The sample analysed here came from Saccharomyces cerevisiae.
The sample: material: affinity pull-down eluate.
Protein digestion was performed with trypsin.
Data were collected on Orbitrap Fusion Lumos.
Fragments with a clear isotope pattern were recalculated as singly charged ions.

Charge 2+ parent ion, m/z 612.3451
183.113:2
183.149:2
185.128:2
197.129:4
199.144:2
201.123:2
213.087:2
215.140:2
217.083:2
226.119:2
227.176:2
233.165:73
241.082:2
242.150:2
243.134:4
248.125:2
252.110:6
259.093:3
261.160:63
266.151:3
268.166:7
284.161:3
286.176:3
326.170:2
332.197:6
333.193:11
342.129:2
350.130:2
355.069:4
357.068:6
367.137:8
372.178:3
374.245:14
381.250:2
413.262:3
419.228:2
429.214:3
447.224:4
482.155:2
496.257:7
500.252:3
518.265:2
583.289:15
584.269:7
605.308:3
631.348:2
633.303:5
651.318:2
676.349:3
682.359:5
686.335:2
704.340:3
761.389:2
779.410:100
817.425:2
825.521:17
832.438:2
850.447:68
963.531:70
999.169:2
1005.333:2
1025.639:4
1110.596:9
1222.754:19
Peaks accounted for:
333.19: y2 +WK
496.26: y3 +Y
583.29: y4 +S
682.36: y5 +V
779.41: y6 +P
850.45: y7 +A
963.53: y8 +I
1110.60: y9 +F
261.16: b2 +LF
374.25: b3 +I
832.44: y7-H2O
233.17: a2
185.13: IA internal
197.13: PV internal
266.15: PVS-H2O internal
268.17: APV internal
284.16: PVS internal
332.20: FIA internal
381.25: IAPV internal
447.22: PVSY internal
633.30: PVSYW internal
Sequences that fit:
  LFIAPVSYWK	0.99
Modified residues: none; Chemical formula: C63H90N12O13; Precursor error: +0.5 ppm; Source protein: Mitochondrial ATPase complex subunit ATP10 (ATP10, P18496); Position in protein: 100-109; Protein's organism: Saccharomyces cerevisiae; Measured neutral mass: 1222.676 Da